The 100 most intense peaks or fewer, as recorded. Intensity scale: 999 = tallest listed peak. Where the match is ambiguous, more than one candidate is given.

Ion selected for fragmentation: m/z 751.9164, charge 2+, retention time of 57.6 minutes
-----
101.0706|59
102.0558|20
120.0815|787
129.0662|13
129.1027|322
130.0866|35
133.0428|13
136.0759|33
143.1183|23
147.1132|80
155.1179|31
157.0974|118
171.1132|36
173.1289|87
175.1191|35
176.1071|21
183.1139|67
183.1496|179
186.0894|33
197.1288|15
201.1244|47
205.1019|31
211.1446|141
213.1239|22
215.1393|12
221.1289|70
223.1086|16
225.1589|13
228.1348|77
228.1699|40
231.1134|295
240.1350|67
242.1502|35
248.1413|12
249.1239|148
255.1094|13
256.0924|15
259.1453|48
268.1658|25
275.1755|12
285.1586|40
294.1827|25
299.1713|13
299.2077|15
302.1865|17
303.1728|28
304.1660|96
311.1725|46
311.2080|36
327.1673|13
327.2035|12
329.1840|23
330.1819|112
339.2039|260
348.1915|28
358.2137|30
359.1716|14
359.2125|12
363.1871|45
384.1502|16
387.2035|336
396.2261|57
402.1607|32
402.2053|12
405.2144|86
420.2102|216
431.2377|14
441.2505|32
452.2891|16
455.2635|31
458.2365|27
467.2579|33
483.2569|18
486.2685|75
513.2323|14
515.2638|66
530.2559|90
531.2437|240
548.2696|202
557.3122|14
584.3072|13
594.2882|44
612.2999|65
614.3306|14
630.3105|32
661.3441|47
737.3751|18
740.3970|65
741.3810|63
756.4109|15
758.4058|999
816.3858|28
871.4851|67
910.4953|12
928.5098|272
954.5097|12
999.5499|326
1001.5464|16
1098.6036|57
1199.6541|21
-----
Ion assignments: 147.11 y1 +K | 363.19 y3 +SE | 420.21 y4 +G | 548.27 y5 +Q | 758.41 y7 +PI | 871.49 y8 +I | 928.51 y9 +G | 999.55 y10 +A | 1199.65 y12 +TV | 157.10 b2 +GV | 304.17 b3 +F | 405.21 b4 +T | 130.09 y1-NH3 | 530.26 y5-H2O | 531.24 y5-NH3 | 740.40 y7-H2O | 741.38 y7-NH3 | 910.50 y9-H2O | 387.20 b4-H2O | 486.27 b5-H2O | 557.31 b6-H2O | 614.33 b7-H2O | 129.10 a2 | 129.07 int. AG | 143.12 int. VA-CO | 171.11 int. VA | 173.13 int. TV-CO | 183.11 int. TV-H2O | 183.15 int. IP-CO | 186.09 int. QG | 201.12 int. TV | 211.14 int. IP | 221.13 int. FT-CO | 228.13 int. VAG | 231.11 int. FT-H2O | 242.15 int. IQ | 249.12 int. FT | 268.17 int. GIP | 299.17 int. IQG | 329.18 int. TVAG | 330.18 int. VFT-H2O | 339.20 int. PIQ | 348.19 int. VFT | 396.23 int. PIQG | 402.16 int. QGSE | 452.29 int. IPIQ | 483.26 int. PIQGS | 612.30 int. PIQGSE | 101.07 Imm-Q | 102.06 Imm-E | 120.08 Imm-F
Best hit: GVFTVAGIPIQGSEK - 99%
Calculated monoisotopic mass: 1501.8140 Da
Precursor mass error: +2.8 ppm
Bond coverage: 11 of 14
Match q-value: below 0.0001
Neutral mass: 1501.818 Da
Residues the ladder does not order: G1-V2, P9-I10, S13-E14

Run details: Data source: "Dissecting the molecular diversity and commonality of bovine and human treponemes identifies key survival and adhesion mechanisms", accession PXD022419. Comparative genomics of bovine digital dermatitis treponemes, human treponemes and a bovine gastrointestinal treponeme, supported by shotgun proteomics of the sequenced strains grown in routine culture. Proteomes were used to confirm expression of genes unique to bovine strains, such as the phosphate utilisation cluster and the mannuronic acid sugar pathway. Experimental condition: material: cell pellet. Protein cleavage by trypsin. Instrument of acquisition: Q Exactive.